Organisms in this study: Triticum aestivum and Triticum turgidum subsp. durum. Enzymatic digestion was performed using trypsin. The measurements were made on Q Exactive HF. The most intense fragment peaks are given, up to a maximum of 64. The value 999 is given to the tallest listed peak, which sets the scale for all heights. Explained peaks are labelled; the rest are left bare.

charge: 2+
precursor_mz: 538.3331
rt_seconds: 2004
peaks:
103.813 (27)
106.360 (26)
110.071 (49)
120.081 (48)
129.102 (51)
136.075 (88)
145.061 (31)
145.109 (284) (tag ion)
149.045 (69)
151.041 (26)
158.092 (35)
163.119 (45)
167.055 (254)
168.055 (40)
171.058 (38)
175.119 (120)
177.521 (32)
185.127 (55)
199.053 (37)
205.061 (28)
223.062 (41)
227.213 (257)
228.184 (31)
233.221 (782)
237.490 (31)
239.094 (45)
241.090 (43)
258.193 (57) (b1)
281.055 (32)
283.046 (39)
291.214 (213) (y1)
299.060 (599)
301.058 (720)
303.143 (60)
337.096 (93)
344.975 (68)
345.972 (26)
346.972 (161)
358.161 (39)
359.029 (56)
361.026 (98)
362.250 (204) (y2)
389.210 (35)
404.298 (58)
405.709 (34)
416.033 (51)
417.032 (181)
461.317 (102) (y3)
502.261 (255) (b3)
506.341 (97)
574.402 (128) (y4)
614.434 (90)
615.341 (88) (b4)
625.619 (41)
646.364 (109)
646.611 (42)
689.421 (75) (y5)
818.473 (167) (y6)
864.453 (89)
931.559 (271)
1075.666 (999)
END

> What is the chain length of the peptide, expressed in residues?
It has 7 residues.

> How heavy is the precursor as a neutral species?
The value is 1074.652 Da, the product of (m/z − 1.00728) and 2.

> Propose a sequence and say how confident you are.
- [iTRAQ4plex]-LEDLVAK[iTRAQ4plex] | very high

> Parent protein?
Dolichyl-diphosphooligosaccharide--protein glycosyltransferase subunit 1 (TRITD_4Bv1G183490, A0A9R0TAC7, Triticum turgidum), residues 550 to 556; it is shared, with other genes numbering 2.